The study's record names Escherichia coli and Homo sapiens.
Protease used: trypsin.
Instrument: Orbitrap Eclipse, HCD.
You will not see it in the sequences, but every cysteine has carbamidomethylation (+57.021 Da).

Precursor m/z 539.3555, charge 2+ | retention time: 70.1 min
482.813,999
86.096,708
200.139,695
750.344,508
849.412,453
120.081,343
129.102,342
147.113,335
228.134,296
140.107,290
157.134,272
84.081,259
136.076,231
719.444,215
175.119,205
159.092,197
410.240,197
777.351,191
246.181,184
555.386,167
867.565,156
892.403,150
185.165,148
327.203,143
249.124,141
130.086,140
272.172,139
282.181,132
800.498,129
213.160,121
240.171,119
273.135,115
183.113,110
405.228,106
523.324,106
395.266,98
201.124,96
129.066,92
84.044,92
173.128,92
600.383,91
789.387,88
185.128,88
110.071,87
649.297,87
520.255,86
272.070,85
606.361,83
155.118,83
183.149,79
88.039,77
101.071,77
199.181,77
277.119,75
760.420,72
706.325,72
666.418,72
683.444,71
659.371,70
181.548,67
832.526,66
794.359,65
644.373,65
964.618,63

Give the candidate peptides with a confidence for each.
1. LPK(prop)QPVIVK 90%

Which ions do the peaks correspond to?
147.113: y1+, 246.181: y2+, 555.386: y5+, 683.444: y6+, 867.565: y7+, 964.618: y8+, 482.813: y8++, 395.266: b3+, 523.324: b4+, 719.444: b6+, 832.526: b7+, 129.102: y1-H2O+, 130.086: y1-NH3+, 666.418: y6-NH3+, 183.149: a2+, 410.240: int. PK(prop)Q, 606.361: int. PK(prop)QPV, 84.044: imm(Q-NH3), 84.081: imm(K-NH3), 86.096: imm(L/I), 101.071: imm(Q)

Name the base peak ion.
m/z 482.813 is assigned as y8++, that is, the last 8 residues (PKQPVIVK), charge 2+.

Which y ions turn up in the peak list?
y1, y2, y5, y6, y7 and y8.

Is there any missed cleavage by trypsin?
No site was missed.

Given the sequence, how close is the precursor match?
A theoretical m/z of 539.3552 puts the error at +0.6 ppm.